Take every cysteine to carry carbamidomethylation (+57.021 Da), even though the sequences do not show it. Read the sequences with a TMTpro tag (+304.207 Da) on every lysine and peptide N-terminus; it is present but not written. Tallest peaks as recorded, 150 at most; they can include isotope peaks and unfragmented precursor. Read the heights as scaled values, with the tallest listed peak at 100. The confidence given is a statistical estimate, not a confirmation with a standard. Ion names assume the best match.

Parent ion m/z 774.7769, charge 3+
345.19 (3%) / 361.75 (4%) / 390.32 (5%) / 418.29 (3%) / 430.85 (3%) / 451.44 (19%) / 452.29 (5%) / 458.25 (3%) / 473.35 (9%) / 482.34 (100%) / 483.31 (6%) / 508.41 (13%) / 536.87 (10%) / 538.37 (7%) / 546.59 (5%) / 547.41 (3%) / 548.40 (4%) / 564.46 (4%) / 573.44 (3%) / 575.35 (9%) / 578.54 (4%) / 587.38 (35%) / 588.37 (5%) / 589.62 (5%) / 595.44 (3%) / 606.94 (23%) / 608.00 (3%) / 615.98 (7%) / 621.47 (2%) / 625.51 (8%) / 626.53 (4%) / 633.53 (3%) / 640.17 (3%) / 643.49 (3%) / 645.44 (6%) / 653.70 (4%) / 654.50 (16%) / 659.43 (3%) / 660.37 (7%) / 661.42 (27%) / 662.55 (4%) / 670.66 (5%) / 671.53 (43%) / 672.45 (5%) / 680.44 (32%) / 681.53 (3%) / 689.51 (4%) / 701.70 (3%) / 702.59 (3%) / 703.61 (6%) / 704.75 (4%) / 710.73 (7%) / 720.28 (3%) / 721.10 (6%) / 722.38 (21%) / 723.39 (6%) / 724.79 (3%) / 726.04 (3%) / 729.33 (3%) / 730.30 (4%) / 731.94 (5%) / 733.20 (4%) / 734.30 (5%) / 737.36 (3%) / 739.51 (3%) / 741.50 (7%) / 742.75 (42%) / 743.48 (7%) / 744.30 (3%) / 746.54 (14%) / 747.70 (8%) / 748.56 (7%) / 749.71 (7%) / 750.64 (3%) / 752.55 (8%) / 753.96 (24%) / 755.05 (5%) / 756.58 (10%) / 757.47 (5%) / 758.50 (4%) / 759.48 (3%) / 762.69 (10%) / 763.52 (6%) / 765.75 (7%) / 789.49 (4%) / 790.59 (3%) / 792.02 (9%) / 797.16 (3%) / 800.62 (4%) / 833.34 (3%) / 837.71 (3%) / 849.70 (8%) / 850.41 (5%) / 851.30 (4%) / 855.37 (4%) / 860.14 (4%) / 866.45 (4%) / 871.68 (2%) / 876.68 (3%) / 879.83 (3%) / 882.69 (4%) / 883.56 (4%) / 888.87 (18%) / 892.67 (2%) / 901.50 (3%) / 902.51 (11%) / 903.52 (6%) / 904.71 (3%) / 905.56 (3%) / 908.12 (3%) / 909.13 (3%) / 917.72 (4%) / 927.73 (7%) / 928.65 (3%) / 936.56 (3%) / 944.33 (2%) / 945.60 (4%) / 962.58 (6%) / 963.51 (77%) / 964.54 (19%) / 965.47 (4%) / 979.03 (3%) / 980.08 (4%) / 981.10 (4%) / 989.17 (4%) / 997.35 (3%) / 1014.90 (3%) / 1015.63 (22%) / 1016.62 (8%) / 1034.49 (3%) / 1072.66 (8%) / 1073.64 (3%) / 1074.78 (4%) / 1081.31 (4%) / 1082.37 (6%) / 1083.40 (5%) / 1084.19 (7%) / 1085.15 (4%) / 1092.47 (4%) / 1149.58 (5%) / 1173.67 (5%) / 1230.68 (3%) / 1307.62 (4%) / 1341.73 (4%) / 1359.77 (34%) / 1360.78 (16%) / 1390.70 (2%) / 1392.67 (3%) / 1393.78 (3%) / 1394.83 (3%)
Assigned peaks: y1 +K = 451.44, y2 +S = 538.37, y3 +S = 625.51, y4 +P = 722.38, y6 +SG = 866.45, y7 +P = 963.51, y7²⁺ = 482.34, y8 +E = 1092.47, y9 +G = 1149.58, y9²⁺ = 575.35, y11 +GT = 1307.62, y11²⁺ = 654.50, b5 = 789.49, b6 +I = 902.51, b7 +L = 1015.63, b7²⁺ = 508.41, b8 +G = 1072.66, b8²⁺ = 536.87, b9 +T = 1173.67, b9²⁺ = 587.38, b10 +G = 1230.68, b11 +E = 1359.77, b11²⁺ = 680.44, b15²⁺ = 849.70, b10-H2O²⁺ = 606.94, b11-H2O²⁺ = 671.53, b14-H2O²⁺ = 792.02, y1 M+1 = 452.29, y3 M+1 = 626.53, y4 M+1 = 723.39, y7 M+1 = 964.54, b7 M+1 = 1016.62, b8 M+1 = 1073.64, b11 M+1 = 1360.78
Hits:
1) VIASNILGTGEPSGPSSK [0.99]
Precursor error: +0.0 ppm | Bond coverage: 12 of 17 | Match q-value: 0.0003 | Source protein: Contactin-2 (CNTN2, Q02246) | Position in protein: 685-702 | Taxon: Homo sapiens | Residues whose order the peaks leave open: V1-N5, S13-G14

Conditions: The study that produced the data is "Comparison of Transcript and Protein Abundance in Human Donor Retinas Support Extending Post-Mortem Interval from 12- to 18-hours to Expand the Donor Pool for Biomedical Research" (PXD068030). Biological source: Homo sapiens. Conditions of this sample: material: retina (macular punch inferior to fovea); mixed in multiplex: post-mortem interval 12 h and 18 h, 7 donors; fraction: high pH fraction 32% acetonitrile. Digestion was done with trypsin. Instrument and fragmentation method: Orbitrap Eclipse, CID. Fragments were measured at unit resolution, so match them within 0.5 m/z.